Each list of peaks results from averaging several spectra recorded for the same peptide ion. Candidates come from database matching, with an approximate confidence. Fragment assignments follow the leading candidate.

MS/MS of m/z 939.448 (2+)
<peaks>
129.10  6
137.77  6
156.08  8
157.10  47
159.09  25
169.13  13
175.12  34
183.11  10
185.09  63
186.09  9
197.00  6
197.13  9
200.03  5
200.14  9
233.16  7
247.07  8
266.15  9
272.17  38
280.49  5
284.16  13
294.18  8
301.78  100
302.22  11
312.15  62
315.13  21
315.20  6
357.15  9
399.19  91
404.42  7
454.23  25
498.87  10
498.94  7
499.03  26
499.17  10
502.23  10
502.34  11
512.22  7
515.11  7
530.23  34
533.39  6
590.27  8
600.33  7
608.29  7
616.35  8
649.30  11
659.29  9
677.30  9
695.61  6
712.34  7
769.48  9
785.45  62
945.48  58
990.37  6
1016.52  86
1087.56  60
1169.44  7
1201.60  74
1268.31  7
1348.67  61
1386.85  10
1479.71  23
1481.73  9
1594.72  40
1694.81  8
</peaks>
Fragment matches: 157.10 a2 | 169.13 internal PV-CO | 175.12 y1 | 185.09 b2 | 186.09 internal NA | 197.13 internal PV | 247.07 internal DM | 266.15 b3-H2O | 284.16 b3 | 302.22 y2 | 312.15 internal PVD | 399.19 b4 | 502.23 a5 | 502.34 y4 | 512.22 b5-H2O | 530.23 b5 | 590.27 internal PVDMF | 649.30 a6 | 659.29 b6-H2O | 677.30 b6 | 785.45 y7 | 945.48 y8 | 1016.52 y9 | 1087.56 y10 | 1201.60 y11 | 1348.67 y12 | 1479.71 y13
Rank 1: SPVDMFNAAC(+57.02)GPESLI(+14.02)R
Conf.: 0.99
Modified residues: carbamidomethylation on C10 and methylation on I16; Molecular formula: C80H128N22O26S2; Organism: Escherichia coli; Order not fixed by the main ion series: S1-P2, G11-E13, S14-L15

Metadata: Sample origin: Escherichia coli. Fragment ions were generated by HCD.